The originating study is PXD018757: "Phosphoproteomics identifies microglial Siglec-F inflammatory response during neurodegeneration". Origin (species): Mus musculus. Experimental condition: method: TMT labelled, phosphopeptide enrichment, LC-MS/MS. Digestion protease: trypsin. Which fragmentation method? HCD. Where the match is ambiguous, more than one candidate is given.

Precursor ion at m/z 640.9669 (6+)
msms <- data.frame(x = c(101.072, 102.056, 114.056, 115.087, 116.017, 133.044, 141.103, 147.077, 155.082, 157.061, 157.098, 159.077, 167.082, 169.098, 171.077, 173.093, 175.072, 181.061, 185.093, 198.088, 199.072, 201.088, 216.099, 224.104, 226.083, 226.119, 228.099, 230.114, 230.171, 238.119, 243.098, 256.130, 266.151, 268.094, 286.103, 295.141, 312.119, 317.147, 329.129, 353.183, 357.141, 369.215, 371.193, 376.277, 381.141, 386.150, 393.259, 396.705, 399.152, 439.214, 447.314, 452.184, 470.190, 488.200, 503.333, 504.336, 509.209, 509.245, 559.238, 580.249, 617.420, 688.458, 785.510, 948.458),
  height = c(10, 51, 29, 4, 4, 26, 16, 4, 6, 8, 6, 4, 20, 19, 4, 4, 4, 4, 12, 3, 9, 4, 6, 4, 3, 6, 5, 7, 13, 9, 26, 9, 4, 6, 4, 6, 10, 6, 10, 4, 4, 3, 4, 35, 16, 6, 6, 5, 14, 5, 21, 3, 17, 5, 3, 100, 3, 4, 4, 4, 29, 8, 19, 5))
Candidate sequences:
1. (ac)-AESSAATQS(ph)PSVSSSSSGAEPSALGGGGGSPGAC(cam)PALGAK(tmt): uncertain
2. (ac)-AESSAATQSPSVSSSSSGAEPSALGGGGGS(ph)PGAC(cam)PALGAK(tmt): outside chance
Observed mass: 3839.758 Da
Matched peaks under the best match:
- y3, 504.336
- immonium E, 102.056
- y1, 376.277
- b1, 114.056
- y4, 617.420
- b2, 243.098
- immonium C(cam), 133.044
- y2, 447.314
- PS-H2O internal, 167.082
- PA internal, 169.098
- y6, 785.510
- b5-H2O, 470.190
- PA-CO internal, 141.103
- b4-H2O, 399.152
- tag ion, 230.171
- PS internal, 185.093
- b3-H2O, 312.119
- AC(cam)P internal, 329.129
- immonium Q, 101.072
- PSA internal, 256.130
- PSA-H2O internal, 238.119
- SS-H2O internal, 157.061
- y5, 688.458
- TQ internal, 230.114
- PS-CO internal, 157.098
- PGAC(cam) internal, 386.150
- PG internal, 155.082
- SSAA internal, 317.147
- SGA internal, 216.099
- y6²⁺, 393.259
- PGA internal, 226.119
- b5, 488.200
- AE internal, 201.088
- b6, 559.238
- SA internal, 159.077
- SS-CO internal, 147.077
- SS internal, 175.072
- PSVS internal, 371.193
- AT internal, 173.093
- PSAL internal, 369.215
- SGA-H2O internal, 198.088